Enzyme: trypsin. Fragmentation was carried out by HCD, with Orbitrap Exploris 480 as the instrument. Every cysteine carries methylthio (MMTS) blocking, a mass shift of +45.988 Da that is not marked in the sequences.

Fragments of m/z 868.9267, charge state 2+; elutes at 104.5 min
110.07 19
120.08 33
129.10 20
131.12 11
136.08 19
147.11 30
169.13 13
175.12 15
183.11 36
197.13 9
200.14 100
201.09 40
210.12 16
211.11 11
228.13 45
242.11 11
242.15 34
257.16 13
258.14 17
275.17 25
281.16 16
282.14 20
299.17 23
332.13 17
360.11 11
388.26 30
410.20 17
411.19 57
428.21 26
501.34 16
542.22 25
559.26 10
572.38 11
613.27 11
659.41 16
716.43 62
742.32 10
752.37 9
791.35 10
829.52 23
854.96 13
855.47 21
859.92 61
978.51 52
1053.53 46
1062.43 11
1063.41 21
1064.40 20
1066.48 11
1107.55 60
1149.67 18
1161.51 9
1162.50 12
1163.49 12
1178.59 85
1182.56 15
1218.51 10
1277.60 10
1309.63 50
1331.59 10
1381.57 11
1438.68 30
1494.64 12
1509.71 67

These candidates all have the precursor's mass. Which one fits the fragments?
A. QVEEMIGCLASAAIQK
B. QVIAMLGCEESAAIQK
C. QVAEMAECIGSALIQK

Option C, QVAEMAECIGSALIQK. Matches among the b and y ions: 5 for A, 5 for B and 18 for C.

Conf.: very high, 99%
Peak labels: y1 = 147.11, y2 = 275.17, y3 = 388.26, y4 = 501.34, y5 = 572.38, y6 = 659.41, y7 = 716.43, y8 = 829.52, y9 = 978.51, y10 = 1107.55, y11 = 1178.59, y12 = 1309.63, y13 = 1438.68, y14 = 1509.71, b2 = 228.13, b3 = 299.17, b4 = 428.21, b5 = 559.26, y1-H2O = 129.10, y2-H2O = 257.16, y2-NH3 = 258.14, b2-H2O = 210.12, b2-NH3 = 211.11, b3-H2O = 281.16, b3-NH3 = 282.14, b4-H2O = 410.20, b4-NH3 = 411.19, b5-NH3 = 542.22, b6-NH3 = 613.27, b13-H2O = 1331.59, a2 = 200.14, parent-H2O(2+) = 859.92, internal-AE = 201.09, internal-IQ = 242.15, internal-AEM = 332.13